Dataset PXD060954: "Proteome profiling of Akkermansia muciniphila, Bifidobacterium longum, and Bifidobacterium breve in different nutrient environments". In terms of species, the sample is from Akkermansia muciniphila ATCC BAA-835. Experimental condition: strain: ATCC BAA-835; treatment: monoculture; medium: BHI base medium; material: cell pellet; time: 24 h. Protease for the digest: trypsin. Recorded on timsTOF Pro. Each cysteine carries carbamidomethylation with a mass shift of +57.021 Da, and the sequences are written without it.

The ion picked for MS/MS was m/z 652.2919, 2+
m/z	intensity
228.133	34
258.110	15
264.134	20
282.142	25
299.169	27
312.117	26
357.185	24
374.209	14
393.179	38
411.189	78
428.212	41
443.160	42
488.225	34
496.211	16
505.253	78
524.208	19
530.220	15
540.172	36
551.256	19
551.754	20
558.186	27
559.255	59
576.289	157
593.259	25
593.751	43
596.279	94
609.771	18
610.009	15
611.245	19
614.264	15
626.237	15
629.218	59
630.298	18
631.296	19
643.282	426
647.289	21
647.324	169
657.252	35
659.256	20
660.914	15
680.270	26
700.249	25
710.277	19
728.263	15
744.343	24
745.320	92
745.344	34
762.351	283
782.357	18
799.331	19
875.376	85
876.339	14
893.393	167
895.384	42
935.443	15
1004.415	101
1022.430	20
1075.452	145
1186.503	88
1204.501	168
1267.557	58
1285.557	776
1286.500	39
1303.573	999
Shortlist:
1) VQ(-nh3)AEMDAAMQAR (favoured, 65%)
Precursor neutral mass: 1302.569 Da
What each peak is:
1303.57,precursor
643.28,precursor-H2O++
762.35,y7
647.32,y6
1204.50,y11
893.39,y8
576.29,y5
1075.45,y10-H2O
1004.42,y9-H2O
745.32,y7-NH3
1186.50,y11-H2O
875.38,y8-H2O
411.19,b4
505.25,y4
559.26,y5-NH3
593.75,y11-H2O++
443.16,int. Q(-nh3)AEM
393.18,b4-H2O
657.25,b6
488.23,y4-NH3
312.12,int. Q(-nh3)AE
282.14,b3
357.19,y3-NH3
744.34,y7-H2O
264.13,b3-H2O
1022.43,y9
799.33,b8
710.28,b7-H2O
524.21,b5-H2O
630.30,y6-NH3
374.21,y3